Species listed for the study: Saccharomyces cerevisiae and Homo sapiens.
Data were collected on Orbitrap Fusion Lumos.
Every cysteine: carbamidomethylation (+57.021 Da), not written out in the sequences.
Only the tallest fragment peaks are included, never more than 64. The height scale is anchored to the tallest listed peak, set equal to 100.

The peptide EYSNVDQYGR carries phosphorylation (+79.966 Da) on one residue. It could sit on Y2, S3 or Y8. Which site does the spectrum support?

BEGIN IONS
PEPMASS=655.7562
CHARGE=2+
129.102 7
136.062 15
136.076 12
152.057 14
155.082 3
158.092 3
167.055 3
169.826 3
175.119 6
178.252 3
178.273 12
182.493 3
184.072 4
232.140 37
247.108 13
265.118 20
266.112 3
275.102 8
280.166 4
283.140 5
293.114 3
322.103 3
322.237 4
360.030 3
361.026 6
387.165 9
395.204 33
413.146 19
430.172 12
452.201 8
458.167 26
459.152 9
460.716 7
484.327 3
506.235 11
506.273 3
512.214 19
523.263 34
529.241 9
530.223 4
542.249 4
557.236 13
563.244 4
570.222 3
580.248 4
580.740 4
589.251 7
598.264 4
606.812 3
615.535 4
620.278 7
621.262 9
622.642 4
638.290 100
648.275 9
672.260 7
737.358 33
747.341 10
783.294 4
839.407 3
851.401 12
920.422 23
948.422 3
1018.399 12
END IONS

S3 is the site: EYS(ph)NVDQYGR. When tested against b(2) at 293.114 and y(8) at 1018.399, the placement at S3 holds and the placement at Y2 does not. y(3) at 395.204, y(4) at 523.263 and y(5) at 638.290 will fit S3 but will not fit Y8.

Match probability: 0.99
Interpreted peaks:
immonium Y: 136.08
y(1)-NH3: 158.09
y(1): 175.12
y(2): 232.14
a(2): 265.12
b(2)-H2O: 275.10
b(2): 293.11
y(3): 395.20
y(8)-H3PO4^2: 460.72
y(4)-NH3: 506.24
y(4): 523.26
y(9)-H3PO4^2: 542.25
y(5)-H2O: 620.28
y(5)-NH3: 621.26
y(5): 638.29
y(6): 737.36
y(7): 851.40
y(8)-H3PO4: 920.42
y(8): 1018.40